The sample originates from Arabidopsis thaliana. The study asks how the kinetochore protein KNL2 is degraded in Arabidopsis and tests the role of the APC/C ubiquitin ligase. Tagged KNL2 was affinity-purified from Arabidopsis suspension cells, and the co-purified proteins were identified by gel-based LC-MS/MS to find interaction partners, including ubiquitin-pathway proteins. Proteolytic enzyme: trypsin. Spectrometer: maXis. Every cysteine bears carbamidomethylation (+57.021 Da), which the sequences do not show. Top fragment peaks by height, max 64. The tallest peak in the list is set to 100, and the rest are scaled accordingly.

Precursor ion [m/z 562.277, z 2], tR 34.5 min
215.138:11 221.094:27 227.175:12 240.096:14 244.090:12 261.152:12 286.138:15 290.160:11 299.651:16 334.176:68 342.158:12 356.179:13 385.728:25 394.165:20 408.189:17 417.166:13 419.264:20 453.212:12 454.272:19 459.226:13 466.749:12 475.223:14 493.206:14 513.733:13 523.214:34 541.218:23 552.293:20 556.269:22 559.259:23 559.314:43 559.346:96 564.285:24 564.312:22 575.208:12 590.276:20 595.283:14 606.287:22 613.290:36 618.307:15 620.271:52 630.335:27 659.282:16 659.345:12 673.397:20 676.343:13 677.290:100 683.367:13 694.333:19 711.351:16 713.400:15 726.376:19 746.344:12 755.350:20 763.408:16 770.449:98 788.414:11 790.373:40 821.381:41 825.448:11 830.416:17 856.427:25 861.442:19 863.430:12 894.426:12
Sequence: YGLIGPN[Deamidated]GM[Oxidation]GK
How sure: high
Not ruled out: none in contention
Elemental formula: C49H78N12O16S; Intensity explained: 28%; Stretches of unproven order: Y1-G2, G8-K11
Peak assignments: 221.094 b2 | 334.176 b3 | 408.189 y4 | 523.214 y5 | 556.269 y6-CH4SO | 613.290 y7-CH4SO | 620.271 y6 | 677.290 y7 | 726.376 y8-CH4SO | 790.373 y8